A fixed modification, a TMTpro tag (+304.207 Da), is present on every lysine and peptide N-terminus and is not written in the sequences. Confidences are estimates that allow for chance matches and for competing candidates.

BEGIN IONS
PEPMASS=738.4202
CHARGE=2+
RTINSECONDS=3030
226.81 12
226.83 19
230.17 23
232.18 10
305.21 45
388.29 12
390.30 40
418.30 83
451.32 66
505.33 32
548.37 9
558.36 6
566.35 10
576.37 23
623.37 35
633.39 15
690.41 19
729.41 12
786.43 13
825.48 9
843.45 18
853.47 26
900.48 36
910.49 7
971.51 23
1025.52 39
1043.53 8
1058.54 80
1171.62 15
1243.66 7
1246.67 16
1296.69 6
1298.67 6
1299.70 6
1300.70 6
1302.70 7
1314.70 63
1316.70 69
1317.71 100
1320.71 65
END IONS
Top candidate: ISAGGYGDK, probability 0.99
Formula: C53[13C]14H108N12[15N]4O20; Calculated monoisotopic mass: 1474.8277 Da; Error: -1.2 ppm; Bond coverage: 8 of 8; Residues the ladder does not order: none
Assigned peaks: 305.21 intact tag, 390.30 a1, 418.30 b1, 451.32 y1, 505.33 b2, 548.37 a3, 558.36 b3-H2O, 566.35 y2, 576.37 b3, 623.37 y3, 633.39 b4, 690.41 b5, 729.41 p-H2O^2+, 786.43 y4, 825.48 a6, 843.45 y5, 853.47 b6, 900.48 y6, 910.49 b7, 971.51 y7, 1025.52 b8, 1058.54 y8

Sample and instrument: enzyme=trypsin. The instrument used was Orbitrap Fusion Lumos.